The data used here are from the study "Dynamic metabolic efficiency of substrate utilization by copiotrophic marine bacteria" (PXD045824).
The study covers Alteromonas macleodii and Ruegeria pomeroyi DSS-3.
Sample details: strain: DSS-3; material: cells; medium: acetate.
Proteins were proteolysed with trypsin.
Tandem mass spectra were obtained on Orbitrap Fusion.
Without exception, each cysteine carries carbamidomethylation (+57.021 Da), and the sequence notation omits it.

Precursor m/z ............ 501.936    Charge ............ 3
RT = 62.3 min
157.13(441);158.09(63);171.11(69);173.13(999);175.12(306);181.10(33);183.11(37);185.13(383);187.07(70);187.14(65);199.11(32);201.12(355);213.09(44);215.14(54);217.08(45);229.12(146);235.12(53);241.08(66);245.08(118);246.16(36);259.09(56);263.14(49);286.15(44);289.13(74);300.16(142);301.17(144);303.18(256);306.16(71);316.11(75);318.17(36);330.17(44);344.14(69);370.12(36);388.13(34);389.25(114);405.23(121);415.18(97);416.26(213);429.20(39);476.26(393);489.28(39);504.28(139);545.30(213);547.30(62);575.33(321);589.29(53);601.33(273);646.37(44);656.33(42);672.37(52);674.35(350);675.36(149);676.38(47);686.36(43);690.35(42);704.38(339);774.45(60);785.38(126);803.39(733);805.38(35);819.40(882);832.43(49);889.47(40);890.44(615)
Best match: AAPHGIVADAPDTIR - 90%
Chemical formula: C65H106N20O21
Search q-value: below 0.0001
Protein: Hpr serine kinase/phosphatase domain protein (SPO0712, Q5LVI9)
Stretches of unproven order: A1-I6, A8-D9, T13-I14
Matched peaks:
157.13(441) ?;158.09(63) y1-NH3;171.11(69) ?;173.13(999) ?;175.12(306) y1;181.10(33) ?;183.11(37) ?;185.13(383) ?;187.07(70) ?;187.14(65) ?;199.11(32) ?;201.12(355) ?;213.09(44) ?;215.14(54) ?;217.08(45) ?;229.12(146) ?;235.12(53) ?;241.08(66) ?;245.08(118) ?;246.16(36) ?;259.09(56) ?;263.14(49) ?;286.15(44) ?;289.13(74) ?;300.16(142) ?;301.17(144) y5^2;303.18(256) ?;306.16(71) ?;316.11(75) ?;318.17(36) ?;330.17(44) ?;344.14(69) ?;370.12(36) ?;388.13(34) ?;389.25(114) y3;405.23(121) ?;415.18(97) ?;416.26(213) ?;429.20(39) ?;476.26(393) ?;489.28(39) ?;504.28(139) y4;545.30(213) ?;547.30(62) b6;575.33(321) ?;589.29(53) ?;601.33(273) y5;646.37(44) b7;656.33(42) b14-H2O^2;672.37(52) y6;674.35(350) ?;675.36(149) ?;676.38(47) ?;686.36(43) ?;690.35(42) ?;704.38(339) ?;774.45(60) ?;785.38(126) ?;803.39(733) ?;805.38(35) ?;819.40(882) ?;832.43(49) b9;889.47(40) ?;890.44(615) ?
Another precursor seems to contribute: SLEEEIGAR, 2+, precursor 502.26. Ions: b2 201.12, y2 246.16, y3 303.18, b3 330.17, y4 416.26, y5 545.30, y6 674.35, y7 803.39